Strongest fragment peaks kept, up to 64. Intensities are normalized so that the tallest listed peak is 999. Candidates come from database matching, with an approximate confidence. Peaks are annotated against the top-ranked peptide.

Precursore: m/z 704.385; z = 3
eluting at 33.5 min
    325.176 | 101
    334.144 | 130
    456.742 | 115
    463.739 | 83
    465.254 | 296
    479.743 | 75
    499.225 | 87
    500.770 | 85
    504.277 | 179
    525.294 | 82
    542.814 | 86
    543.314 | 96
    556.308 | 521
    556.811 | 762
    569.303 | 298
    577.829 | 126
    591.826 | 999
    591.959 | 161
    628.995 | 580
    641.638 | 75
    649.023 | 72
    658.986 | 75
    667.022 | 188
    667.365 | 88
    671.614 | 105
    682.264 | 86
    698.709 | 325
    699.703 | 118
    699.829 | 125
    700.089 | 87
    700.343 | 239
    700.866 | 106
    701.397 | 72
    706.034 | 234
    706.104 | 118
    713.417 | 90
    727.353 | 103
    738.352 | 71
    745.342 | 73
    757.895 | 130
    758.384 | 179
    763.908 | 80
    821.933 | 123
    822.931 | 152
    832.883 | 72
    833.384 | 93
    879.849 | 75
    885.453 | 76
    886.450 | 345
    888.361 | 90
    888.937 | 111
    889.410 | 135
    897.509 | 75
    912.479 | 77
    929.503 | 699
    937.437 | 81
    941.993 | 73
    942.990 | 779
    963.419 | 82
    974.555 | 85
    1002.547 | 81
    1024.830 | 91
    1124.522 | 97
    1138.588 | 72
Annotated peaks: 504.277 (y4), 929.503 (y8), 465.254 (y8 2+), 500.770 (y9 2+ +A), 569.303 (y10 2+ +H), 821.933 (y14 2+), 886.450 (y15 2+ +E), 942.990 (y16 2+ +L), 628.995 (y16 3+), 974.555 (b8), 556.308 (b9 2+ +H), 591.826 (b10 2+ +A), 912.479 (y8-NH3), 456.742 (y8-NH3 2+), 698.709 (precursor-NH3 3+)
Match: LILEKDYVHAPNLTELSR
Certainty: 90%
PTMs: none
Theoretical neutral mass: 2110.1423 Da
Intensity explained: 49%
Precursor neutral mass: 2110.133 Da

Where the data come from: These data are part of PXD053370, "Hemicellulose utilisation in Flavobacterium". Organism: Flavobacterium sp. F52. Recorded for this sample: strain: DSM2064 (UW101); material: whole cells; medium: minimal A medium with glucose. Proteins were subjected to digestion with trypsin. Mass spectrometer: Orbitrap Fusion.